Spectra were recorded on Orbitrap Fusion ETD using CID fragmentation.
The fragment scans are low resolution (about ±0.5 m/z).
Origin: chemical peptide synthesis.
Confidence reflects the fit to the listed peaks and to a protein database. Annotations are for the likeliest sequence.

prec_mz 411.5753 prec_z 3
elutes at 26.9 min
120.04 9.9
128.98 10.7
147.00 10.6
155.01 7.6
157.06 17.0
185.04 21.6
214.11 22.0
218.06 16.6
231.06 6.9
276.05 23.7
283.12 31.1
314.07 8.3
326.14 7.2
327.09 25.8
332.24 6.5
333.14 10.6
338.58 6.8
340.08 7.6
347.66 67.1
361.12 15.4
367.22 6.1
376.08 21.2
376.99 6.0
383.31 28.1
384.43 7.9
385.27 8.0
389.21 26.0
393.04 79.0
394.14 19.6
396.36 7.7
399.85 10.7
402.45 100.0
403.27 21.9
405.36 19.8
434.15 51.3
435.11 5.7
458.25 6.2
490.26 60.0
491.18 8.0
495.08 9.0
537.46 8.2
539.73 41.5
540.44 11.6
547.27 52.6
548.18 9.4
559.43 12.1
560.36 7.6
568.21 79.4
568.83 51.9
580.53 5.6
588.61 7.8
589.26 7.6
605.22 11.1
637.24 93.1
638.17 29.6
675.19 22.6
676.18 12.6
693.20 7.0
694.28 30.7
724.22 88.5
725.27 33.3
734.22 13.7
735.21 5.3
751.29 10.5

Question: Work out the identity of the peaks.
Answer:
* 385.27 = y3 +PLR
* 693.20 = y7
* 588.61 = y12^2
* 214.11 = b5^2
* 637.24 = b7 +LP
* 694.28 = b8 +G
* 751.29 = b9 +G
* 376.08 = b9^2
* 157.06 = y1-H2O
* 347.66 = b8^2 or y7^2
* 638.17 = b7 iso1

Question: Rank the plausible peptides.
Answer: GSGPKLPGGPPLR
Confidence in the match: 95%
Lower-ranked matches: nothing close

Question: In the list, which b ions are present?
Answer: b5, b7, b8 and b9.

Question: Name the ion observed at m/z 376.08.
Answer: m/z 376.08 is labelled b9^2, which refers to the first 9 residues (GSGPKLPGG), charge 2+.